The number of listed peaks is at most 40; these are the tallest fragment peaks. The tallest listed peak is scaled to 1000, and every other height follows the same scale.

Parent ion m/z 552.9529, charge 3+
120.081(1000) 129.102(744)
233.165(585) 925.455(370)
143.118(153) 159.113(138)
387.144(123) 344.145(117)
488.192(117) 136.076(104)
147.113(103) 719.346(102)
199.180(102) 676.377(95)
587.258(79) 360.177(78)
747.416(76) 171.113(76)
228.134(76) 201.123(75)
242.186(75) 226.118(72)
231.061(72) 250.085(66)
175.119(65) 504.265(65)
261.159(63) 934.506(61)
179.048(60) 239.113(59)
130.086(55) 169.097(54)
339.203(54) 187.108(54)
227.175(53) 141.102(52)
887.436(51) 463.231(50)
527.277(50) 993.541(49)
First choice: FIDDIKPGAIVTHAC(+57.02)
Posterior probability: 0.99
Could also be: n/a
Monoisotopic mass: 1655.8341 Da | Intensity explained: 56% | Bonds covered: 8 of 14 | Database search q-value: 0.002 | Protein match: 5,10-methenyltetrahydromethanopterin hydrogenase (hmd, Q50758) | Position in protein: 158-172 | Taxon: Methanothermobacter thermautotrophicus | Order not shown by the fragments: F1-I2, D3-I5, P7-I10
Interpreted peaks: 120.081 (Imm-F); 179.048 (y1+); 201.123 (internal VT); 226.118 (internal PGA); 231.061 (internal DD); 233.165 (a2+); 239.113 (internal TH); 242.186 (internal IK); 250.085 (y2+); 261.159 (b2+); 339.203 (internal PGAI); 344.145 (internal IDD); 387.144 (y3+); 463.231 (y9++); 488.192 (y4+); 527.277 (y10++); 587.258 (y5+); 925.455 (y9+)

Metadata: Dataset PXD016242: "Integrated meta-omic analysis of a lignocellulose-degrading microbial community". Proteins were cut into peptides with trypsin. MS2 spectra: HCD, acquired on Q Exactive.